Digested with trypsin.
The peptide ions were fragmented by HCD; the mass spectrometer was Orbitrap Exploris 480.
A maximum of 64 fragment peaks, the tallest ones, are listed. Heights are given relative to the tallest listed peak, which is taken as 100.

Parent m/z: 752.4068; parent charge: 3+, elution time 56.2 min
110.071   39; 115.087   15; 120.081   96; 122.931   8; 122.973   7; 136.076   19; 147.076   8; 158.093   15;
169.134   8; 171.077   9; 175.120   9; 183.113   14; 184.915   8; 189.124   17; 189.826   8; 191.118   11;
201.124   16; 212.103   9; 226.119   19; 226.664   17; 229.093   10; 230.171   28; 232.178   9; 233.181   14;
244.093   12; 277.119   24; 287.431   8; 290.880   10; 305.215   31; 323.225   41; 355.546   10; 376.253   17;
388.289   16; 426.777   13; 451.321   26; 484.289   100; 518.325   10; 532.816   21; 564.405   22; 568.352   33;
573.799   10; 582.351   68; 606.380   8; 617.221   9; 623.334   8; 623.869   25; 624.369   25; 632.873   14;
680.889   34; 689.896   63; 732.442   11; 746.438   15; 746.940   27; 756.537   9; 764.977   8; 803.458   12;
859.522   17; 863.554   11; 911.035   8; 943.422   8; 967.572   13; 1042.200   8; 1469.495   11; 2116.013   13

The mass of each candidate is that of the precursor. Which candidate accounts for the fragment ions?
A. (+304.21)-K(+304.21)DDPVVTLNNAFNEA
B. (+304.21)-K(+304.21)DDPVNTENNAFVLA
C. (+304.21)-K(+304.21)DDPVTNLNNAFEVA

Option C: (+304.21)-K(+304.21)DDPVTNLNNAFEVA. Number of matched b and y ions: 5 for A, 6 for B and 10 for C.

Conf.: 0.99
Peak annotations: 120.08 immonium F; 183.11 internal VT-H2O; 189.12 y2; 201.12 internal VT; 229.09 internal NN; 277.12 internal FE; 305.22 tag ion; 426.78 b2 2+; 484.29 b3 2+; 532.82 b4 2+; 582.35 b5 2+; 623.87 b6-H2O 2+; 624.37 b6-H2O 2+ M+1; 632.87 b6 2+; 680.89 b7-H2O 2+; 689.90 b7 2+; 746.44 b8 2+; 746.94 b8 2+ M+1; 803.46 b9 2+; 967.57 b3